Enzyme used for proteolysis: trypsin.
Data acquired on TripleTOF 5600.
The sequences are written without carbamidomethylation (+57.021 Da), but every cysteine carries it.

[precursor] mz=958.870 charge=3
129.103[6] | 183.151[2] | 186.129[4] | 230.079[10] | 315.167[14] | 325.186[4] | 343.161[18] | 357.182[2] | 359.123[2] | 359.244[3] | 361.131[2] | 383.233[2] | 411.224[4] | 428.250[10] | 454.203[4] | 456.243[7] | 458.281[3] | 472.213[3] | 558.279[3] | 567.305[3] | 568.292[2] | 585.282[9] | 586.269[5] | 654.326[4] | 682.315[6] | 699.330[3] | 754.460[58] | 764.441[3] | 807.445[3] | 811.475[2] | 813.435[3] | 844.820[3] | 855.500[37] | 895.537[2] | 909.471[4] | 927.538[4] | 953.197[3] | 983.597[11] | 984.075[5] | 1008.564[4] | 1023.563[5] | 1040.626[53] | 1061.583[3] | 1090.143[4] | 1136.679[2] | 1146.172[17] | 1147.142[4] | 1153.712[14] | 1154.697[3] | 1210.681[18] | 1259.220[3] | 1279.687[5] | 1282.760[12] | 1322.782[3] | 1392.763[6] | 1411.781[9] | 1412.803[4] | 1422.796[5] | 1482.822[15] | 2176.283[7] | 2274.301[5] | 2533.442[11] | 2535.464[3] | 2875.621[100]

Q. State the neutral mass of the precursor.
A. 2873.588 Da, which is the difference m/z − 1.00728 multiplied by 3.

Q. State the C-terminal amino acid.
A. Arginine (R).

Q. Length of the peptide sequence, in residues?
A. Its length is 27 residues.

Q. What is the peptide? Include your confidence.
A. GGDILENPILKEIAEELGKTPAQVALR - 0.99

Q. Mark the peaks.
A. 230.079: b3, 315.167: a4, 325.186: internal NPI, 343.161: b4, 359.244: y3, 428.250: y8 2+, 456.243: b5, 567.305: b11-NH3 2+, 585.282: b6, 682.315: b7-NH3, 699.330: b7, 754.460: y7, 855.500: y8, 909.471: b9, 953.197: precursor-NH3 3+, 983.597: y9, 1040.626: y10, 1136.679: y11-NH3, 1153.712: y11, 1279.687: b12, 1282.760: y12, 1392.763: b13, 1411.781: y13, 1482.822: y14, 2176.283: y20

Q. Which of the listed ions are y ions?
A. y3, y7, y8, y9, y10, y11, y12, y13, y14 and y20.